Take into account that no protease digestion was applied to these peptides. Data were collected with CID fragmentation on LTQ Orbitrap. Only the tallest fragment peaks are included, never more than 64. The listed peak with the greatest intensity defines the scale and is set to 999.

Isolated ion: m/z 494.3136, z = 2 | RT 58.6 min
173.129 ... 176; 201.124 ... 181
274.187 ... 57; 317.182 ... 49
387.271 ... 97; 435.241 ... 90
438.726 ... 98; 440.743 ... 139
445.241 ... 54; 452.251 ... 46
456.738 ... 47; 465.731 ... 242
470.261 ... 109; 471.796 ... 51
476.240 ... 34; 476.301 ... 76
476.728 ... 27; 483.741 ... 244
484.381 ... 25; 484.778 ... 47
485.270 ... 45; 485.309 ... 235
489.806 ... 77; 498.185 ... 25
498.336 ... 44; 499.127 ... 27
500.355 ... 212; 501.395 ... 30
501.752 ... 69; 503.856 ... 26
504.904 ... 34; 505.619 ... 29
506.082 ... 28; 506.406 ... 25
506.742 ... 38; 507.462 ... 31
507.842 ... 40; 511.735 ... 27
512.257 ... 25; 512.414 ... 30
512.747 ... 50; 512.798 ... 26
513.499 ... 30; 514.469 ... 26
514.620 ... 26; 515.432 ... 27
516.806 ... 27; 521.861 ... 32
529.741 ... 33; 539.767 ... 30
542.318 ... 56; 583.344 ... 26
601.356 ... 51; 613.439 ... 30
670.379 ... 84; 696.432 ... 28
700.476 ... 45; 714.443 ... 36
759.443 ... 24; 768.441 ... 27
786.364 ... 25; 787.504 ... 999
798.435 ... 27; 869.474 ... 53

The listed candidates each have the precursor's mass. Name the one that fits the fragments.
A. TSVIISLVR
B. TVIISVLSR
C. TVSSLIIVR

Candidate C, TVSSLIIVR. Matched fragment ions of the b and y series: 5 for A, 2 for B and 9 for C.

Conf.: very strong
Identified fragments: a2 173.13, b2 201.12, y2 274.19, y3 387.27, b5-H2O 470.26, prec-H2O 2+ 485.31, y4 500.36, b6-H2O 583.34, b6 601.36, y5 613.44, b7-H2O 696.43, y6 700.48, b7 714.44, y7 787.50